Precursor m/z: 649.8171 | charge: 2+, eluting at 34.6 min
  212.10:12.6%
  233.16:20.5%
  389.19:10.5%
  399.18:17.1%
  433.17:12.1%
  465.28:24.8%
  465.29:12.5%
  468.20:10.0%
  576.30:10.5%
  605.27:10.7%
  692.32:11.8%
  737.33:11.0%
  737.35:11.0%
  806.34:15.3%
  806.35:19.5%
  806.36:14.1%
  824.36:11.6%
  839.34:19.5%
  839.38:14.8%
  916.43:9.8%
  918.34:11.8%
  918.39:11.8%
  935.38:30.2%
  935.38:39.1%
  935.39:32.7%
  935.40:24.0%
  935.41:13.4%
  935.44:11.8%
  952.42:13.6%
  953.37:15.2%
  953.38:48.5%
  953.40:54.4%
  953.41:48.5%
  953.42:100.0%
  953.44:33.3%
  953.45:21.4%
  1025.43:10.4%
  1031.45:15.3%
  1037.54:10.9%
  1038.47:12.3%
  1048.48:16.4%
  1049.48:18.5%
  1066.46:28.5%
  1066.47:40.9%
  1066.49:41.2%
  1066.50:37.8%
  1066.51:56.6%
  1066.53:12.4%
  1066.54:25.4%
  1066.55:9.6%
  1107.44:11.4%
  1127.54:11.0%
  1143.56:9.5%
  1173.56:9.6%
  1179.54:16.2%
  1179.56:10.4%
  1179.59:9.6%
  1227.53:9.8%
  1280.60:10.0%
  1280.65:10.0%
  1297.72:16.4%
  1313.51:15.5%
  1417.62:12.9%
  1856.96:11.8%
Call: NPGFSSFSEIIT (confidence 0.99)
Mods: none
Molecular formula: C59H87N13O20
Cleavages seen: 6 of 11
Order taken from the database: N1-P2, G3-F7
Peak identities: 233.16 -> y2 | 212.10 -> b2 | 737.33 -> b7 | 824.36 -> b8 | 953.40 -> b9 | 1066.49 -> b10 | 1179.56 -> b11 | 806.35 -> b8-H2O | 935.39 -> b9-H2O | 1048.48 -> b10-H2O | 1049.48 -> b10-NH3 | 389.19 -> PGFS internal

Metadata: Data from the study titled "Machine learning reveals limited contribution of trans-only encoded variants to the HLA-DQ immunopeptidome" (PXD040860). The sample originates from Homo sapiens. Sample conditions: run type: fraction series; strain: IHW09072; material: HLA-homozygous B lymphoblastoid cells; medium: RPMI with 15% fetal bovine serum and sodium pyruvate; extract: HLA-DQ-bound peptides (SPVL3 antibody affinity eluate); fraction: RP-HPLC fraction 24. No enzymatic digestion preceded the measurement of these peptides. Instrument for these spectra: TripleTOF 5600.